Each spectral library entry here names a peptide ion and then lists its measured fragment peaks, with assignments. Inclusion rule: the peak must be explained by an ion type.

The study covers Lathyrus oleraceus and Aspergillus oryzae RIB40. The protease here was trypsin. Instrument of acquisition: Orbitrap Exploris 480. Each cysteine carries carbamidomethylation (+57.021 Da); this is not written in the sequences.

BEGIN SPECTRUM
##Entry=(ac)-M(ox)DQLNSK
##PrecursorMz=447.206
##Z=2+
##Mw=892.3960
• 129.1023/143 = y1-H2O
• 130.0867/68 = y1-NH3
• 147.1131/96 = y1
• 162.0586/142 = a1
• 190.0534/1000 = b1
• 202.0827/15 = NS internal
• 216.1340/46 = y2-H2O
• 234.1448/191 = y2
• 241.0822/42 = b2-CH4SO
• 244.0930/198 = DQ internal
• 305.0805/25 = b2
• 315.1672/14 = LNS internal
• 330.1787/15 = y3-H2O
• 331.1616/82 = y3-NH3
• 348.1880/226 = y3
• 357.1754/53 = DQL internal
• 369.1397/69 = b3-CH4SO
• 415.2053/274 = parent-CH4SO²⁺
• 433.1382/24 = b3
• 438.1971/27 = parent-H2O²⁺
• 444.2463/33 = y4-NH3
• 461.2715/205 = y4
• 471.2222/25 = DQLN internal
• 482.2229/40 = b4-CH4SO
• 571.3199/34 = y5-H2O
• 572.3049/108 = y5-NH3
• 589.3307/117 = y5
• 596.2698/24 = b5-CH4SO
• 686.3483/57 = y6-H2O
• 687.3357/133 = y6-NH3
• 704.3591/808 = y6
END SPECTRUM
Reliability: very high

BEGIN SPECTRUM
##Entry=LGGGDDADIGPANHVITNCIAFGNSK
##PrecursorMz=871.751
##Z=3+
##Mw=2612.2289
• 120.0812/117 = imm. F
• 129.1026/96 = y1-H2O
• 143.1191/127 = a2
• 171.1131/430 = b2
• 187.0731/63 = DA internal
• 228.1351/131 = b3
• 230.0776/102 = GGD internal
• 234.1447/85 = y2
• 287.0995/193 = GGGD internal
• 302.1007/75 = DDA internal
• 345.1061/106 = GGDD internal
• 348.1891/63 = y3
• 382.1732/60 = b5-H2O
• 400.1850/169 = b5
• 405.2085/378 = y4
• 417.1263/77 = DDAD internal
• 497.2021/181 = b6-H2O
• 515.2126/124 = b6
• 519.2719/81 = PANHV internal
• 552.2798/425 = y5
• 586.2535/70 = b7
• 623.3146/338 = y6
• 645.7979/93 = b14²⁺
• 646.3008/127 = b14²⁺ 13C
• 683.2696/145 = b8-H2O
• 695.3227/104 = b15²⁺
• 701.2701/287 = b8
• 730.8764/68 = y13²⁺
• 731.3752/109 = y13²⁺ 13C
• 736.4047/60 = y7
• 786.3622/98 = a9
• 787.8909/76 = y14²⁺
• 814.3683/87 = b9
• 862.9387/59 = y16-H2O²⁺
• 863.4370/142 = y16-NH3²⁺
• 891.9448/155 = y17-NH3²⁺
• 892.4419/222 = y17-NH3²⁺ 13C
• 896.4388/170 = y8
• 900.4497/1000 = y17²⁺
• 956.9827/428 = y18²⁺
• 957.4910/564 = y18²⁺ 13C
• 1010.4705/130 = y9
• 1014.5006/401 = y19²⁺
• 1050.0302/134 = y20²⁺
• 1050.5249/305 = y20²⁺ 13C
• 1107.5383/205 = y21²⁺
• 1111.5149/353 = y10
• 1165.0649/93 = y22²⁺
• 1222.0826/108 = y24²⁺
• 1222.5769/263 = y24²⁺ 13C
• 1224.6067/583 = y11
• 1242.0874/184 = y25-NH3²⁺
• 1250.5896/350 = y25²⁺
• 1323.6626/230 = y12
• 1574.7666/60 = y14
END SPECTRUM
Reliability: very high